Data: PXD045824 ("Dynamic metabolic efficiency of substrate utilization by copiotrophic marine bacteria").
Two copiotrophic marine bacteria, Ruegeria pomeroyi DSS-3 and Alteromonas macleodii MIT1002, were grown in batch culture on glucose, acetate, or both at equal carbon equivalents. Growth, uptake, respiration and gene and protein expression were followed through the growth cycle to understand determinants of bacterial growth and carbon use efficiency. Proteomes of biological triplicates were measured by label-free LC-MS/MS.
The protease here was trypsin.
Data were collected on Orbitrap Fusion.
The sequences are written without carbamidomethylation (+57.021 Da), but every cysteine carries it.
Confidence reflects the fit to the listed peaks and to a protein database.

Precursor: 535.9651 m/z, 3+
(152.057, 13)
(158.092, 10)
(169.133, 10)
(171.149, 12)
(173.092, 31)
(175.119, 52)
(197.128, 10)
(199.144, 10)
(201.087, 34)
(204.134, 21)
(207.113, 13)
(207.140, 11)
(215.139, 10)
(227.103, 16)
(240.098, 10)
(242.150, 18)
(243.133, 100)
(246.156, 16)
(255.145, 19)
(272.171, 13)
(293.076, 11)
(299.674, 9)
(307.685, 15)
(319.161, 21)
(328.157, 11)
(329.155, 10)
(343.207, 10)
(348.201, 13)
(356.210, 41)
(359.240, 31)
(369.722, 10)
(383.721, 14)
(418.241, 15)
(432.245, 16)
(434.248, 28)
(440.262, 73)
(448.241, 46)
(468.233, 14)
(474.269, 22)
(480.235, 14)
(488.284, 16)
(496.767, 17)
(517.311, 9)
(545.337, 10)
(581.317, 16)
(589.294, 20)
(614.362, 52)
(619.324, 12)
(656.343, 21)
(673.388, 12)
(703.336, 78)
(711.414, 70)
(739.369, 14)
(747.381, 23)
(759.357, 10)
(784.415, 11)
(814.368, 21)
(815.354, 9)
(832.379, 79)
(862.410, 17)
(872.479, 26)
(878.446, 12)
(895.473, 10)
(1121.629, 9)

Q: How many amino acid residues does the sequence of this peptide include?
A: Residue count: 15.

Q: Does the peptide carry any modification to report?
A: No modifications to list.

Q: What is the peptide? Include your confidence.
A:
- RRGDLPAEPPVTAAR: 0.99

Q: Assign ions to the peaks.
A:
158.092	y1-NH3
175.119	y1
243.133	b4++
246.156	y2
299.674	b5++
307.685	y6++
329.155	internal RGD
348.201	b6++
356.210	y7++
383.721	b7++
418.241	y4
448.241	b8++
468.233	b4-NH3
496.767	b9++
517.311	y5
581.317	b5-NH3
614.362	y6
711.414	y7
878.446	b8-NH3
895.473	b8
1121.629	y11

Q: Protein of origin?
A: DNA translocase FtsK (SPO3416, Q5LMZ6, Ruegeria pomeroyi), residues 358 to 372.

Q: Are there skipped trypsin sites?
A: Cleavage did not occur after R1 and R2; the total is 2.